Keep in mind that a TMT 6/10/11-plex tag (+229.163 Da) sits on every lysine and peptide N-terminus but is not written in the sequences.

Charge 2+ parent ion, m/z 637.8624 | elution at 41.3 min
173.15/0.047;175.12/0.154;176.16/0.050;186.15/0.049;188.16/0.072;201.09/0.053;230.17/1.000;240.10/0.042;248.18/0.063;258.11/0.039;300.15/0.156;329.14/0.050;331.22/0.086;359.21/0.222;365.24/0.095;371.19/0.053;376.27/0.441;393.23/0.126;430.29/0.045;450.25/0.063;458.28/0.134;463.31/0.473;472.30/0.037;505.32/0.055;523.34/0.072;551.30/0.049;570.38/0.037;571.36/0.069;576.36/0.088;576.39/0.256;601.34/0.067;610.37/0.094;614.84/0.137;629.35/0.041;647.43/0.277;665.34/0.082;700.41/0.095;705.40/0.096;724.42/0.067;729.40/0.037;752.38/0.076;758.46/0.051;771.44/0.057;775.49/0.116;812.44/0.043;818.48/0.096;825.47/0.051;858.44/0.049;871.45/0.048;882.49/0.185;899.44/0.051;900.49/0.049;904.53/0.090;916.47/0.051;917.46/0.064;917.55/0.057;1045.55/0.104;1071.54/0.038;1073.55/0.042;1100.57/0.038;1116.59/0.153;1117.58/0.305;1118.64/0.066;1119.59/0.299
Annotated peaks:
- y1, 376.27
- y2, 523.34
- y3, 610.37
- y4, 724.42
- y5, 825.47
- y6, 882.49
- b1, 393.23
- b2, 450.25
- b3, 551.30
- b4, 665.34
- b5, 752.38
- b6, 899.44
- a1, 365.24
- a6, 871.45
- precursor-NH3++, 629.35
- cleaved tag, 230.17
Best match: YGTNSFK
Confidence in the match: near certain
Lower-ranked matches: none
Modifications: only the fixed ones; Molecular formula: C53[13C]8H93N11[15N]2O16; Error: +2.4 ppm; Explained intensity: 35%; Cleavages seen: 6 of 6; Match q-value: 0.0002; Precursor neutral mass: 1273.710 Da; Order not fixed by the main ion series: none

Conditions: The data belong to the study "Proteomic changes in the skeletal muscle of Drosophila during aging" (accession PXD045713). The sample originates from Drosophila melanogaster. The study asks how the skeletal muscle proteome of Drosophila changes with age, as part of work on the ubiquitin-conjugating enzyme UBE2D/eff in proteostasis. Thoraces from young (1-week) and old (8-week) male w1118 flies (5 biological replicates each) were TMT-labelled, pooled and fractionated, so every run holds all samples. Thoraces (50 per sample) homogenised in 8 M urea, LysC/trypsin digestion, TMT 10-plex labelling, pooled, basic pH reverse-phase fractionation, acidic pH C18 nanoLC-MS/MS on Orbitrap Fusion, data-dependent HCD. Protein cleavage by trypsin. How were the spectra acquired? On Orbitrap Fusion, using HCD.